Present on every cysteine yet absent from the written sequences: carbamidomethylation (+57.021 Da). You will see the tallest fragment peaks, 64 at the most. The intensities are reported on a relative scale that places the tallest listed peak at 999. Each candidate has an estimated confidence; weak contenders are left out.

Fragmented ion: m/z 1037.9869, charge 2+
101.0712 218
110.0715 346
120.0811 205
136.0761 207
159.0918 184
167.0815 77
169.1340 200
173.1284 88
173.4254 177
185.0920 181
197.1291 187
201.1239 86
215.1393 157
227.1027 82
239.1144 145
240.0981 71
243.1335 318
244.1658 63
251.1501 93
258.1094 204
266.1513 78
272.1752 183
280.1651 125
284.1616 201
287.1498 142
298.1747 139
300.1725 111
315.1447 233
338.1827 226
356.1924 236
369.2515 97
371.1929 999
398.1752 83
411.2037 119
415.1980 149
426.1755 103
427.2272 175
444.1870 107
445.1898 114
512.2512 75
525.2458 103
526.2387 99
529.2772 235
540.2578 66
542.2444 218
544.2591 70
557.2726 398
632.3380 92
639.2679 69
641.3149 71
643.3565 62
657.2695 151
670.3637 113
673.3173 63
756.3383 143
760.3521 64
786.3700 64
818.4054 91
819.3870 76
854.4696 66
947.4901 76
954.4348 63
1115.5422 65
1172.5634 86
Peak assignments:
y_3	356.19
y_5	632.34
y_7	818.41
y_10	1115.54
y_11	1172.56
b_2	197.13
b_3	284.16
b_6	641.31
b_7	756.34
y_2-H2O	201.12
y_3-H2O	338.18
b_3-H2O	266.15
a_2	169.13
EAG-H2O internal	240.10
EAG internal	258.11
PSL-H2O internal	280.17
PSL internal	298.17
PSLED internal	542.24
PSLEDD internal	657.27
imm H	110.07
imm F	120.08
imm Y	136.08
Possible sequences:
#1 VPSLEDDFGPEAGEYLHTV [0.99]
Mods: none
Formula: C93H135N21O33
Calculated mass: 2073.9531 Da
Precursor mass error: +3.0 ppm
Cleavages seen: 9 of 18
Observed mass: 2073.959 Da
Termini: one end was not made by the enzyme

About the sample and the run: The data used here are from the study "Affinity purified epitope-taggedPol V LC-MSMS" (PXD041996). The origin of the sample is Arabidopsis thaliana. The sample: strain: T87 cell line; material: cultured cells; genotype: stably expressing 3xFLAG-10xHis-NRPE1 and GFP; extract: anti-FLAG affinity purified Pol V complex; medium: JPL3 medium. Protein digestion was performed with trypsin. Recorded with HCD fragmentation (instrument: Q Exactive).